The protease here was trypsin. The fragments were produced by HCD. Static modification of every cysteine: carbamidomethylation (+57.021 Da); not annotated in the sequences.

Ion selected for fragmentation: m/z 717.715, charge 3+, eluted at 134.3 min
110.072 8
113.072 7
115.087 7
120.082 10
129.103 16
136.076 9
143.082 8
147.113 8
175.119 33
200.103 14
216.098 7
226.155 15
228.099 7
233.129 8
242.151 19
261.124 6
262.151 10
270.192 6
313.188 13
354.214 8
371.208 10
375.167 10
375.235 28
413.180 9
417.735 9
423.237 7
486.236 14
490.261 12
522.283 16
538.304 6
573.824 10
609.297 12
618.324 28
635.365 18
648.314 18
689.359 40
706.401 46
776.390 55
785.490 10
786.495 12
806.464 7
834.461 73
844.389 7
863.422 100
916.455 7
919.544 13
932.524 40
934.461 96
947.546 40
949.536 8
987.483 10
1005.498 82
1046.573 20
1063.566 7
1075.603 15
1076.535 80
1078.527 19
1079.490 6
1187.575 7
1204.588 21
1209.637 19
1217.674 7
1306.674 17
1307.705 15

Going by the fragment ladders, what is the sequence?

The precursor is at m/z 717.715, its charge is 3+, and its neutral mass is 2150.123 Da.

From a start of water plus a proton (19.018), the y ions read from the C-terminal end:
y1 175.119: +156.101 = R
y2 262.151: +87.032 = S
y3 375.235: +113.084 = L/I
y4 490.261: +115.026 = D
y5 618.324: +128.063 = Q
y6 689.359: +71.035 = A
y7 776.390: +87.031 = S
y8 863.422: +87.032 = S
y9 934.461: +71.039 = A
y10 1005.498: +71.037 = A
y11 1076.535: +71.037 = A
y12 1204.588: +128.053 = Q
How far from the last y ion to MH+? 946.54 = an unresolved gap

Beginning at a proton (1.007), read the b ions from the N-terminus:
b2 270.192: +269.185 = a gap that may be L/I + R (this step gives no order)
b4 522.283: +252.091 = a gap that may be D + H (this step gives no order)
b5 635.365: +113.082 = L/I
b6 706.401: +71.036 = A
b7 834.461: +128.060 = Q
b8 947.546: +113.085 = L/I
b9 1075.603: +128.057 = Q
b11 1217.674: +142.071 = a gap consistent with A + A

Combined: [269.185][252.091]LAQLQAAASSAQDLSR. These steps give only the mass of each gap. Leu and Ile weigh the same, so both are written L.

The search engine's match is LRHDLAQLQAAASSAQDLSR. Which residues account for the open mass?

269.185: LR, 269.185 by calculation
252.091: HD, 252.086 by calculation
Peptide mass: 2150.119 Da (calculated).

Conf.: 0.99
Peaks accounted for: y_8 (863.422), y_9 (934.461), y_10 (1005.498), y_11 (1076.535), b_7 (834.461), y_7 (776.390), b_6 (706.401), y_6 (689.359), b_8 (947.546), y_1 (175.119), y_5 (618.324), y_3 (375.235), y_12 (1204.588), internal-QL (242.151), b_5 (635.365), b_4 (522.283), b_9 (1075.603), internal-AQ (200.103), internal-LAQ (313.188), a_8 (919.544), y_4 (490.261), y_10-H2O (987.483), b_10^2+ (573.824), y_2 (262.151), b_7^2+ (417.735), imm. H (110.072), internal-AA (143.082), y_12-NH3 (1187.575), y_9-H2O (916.455), internal-AA-CO (115.087), b_11 (1217.674), a_7 (806.464), b_2 (270.192), b_9^2+ (538.304)